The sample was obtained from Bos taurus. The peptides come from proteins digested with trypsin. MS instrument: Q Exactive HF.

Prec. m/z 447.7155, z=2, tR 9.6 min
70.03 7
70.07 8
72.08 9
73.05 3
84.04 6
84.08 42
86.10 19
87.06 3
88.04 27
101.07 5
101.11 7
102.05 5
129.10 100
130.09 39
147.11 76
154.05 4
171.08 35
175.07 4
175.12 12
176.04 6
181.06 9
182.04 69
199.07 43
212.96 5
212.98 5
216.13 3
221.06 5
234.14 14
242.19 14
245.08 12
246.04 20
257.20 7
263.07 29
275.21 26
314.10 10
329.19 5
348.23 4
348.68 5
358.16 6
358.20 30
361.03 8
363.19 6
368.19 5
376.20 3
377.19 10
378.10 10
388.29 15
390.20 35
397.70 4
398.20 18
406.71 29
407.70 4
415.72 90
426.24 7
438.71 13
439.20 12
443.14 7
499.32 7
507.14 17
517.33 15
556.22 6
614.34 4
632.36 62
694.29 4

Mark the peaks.
147.11 (y1) | 275.21 (y2) | 388.29 (y3) | 517.33 (y4) | 632.36 (y5) | 390.20 (y6²⁺) | 263.07 (b2) | 378.10 (b3) | 507.14 (b4) | 129.10 (y1-H2O) | 130.09 (y1-NH3) | 257.20 (y2-H2O) | 499.32 (y4-H2O) | 614.34 (y5-H2O) | 358.20 (y6-CH4SO²⁺) | 199.07 (b2-CH4SO) | 314.10 (b3-CH4SO) | 443.14 (b4-CH4SO) | 556.22 (b5-CH4SO) | 88.04 (a1) | 415.72 (prec-CH4SO²⁺) | 438.71 (prec-H2O²⁺) | 439.20 (prec-NH3²⁺) | 358.16 (int DEL) | 84.04 (immonium E-H2O) | 84.08 (immonium K-NH3) | 86.10 (immonium L/I) | 101.11 (immonium K) | 102.05 (immonium E)

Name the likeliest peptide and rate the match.
- DM[Oxidation]DELKK [99%]

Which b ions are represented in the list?
b2, b3 and b4.

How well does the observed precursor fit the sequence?
A theoretical m/z of 447.7155 puts the error at 0.0 ppm.

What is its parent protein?
Sodium/potassium-transporting ATPase subunit alpha-1 (ATP1A1, Q08DA1), residues 29 to 35.

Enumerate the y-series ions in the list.
y1, y2, y3, y4, y5 and y6.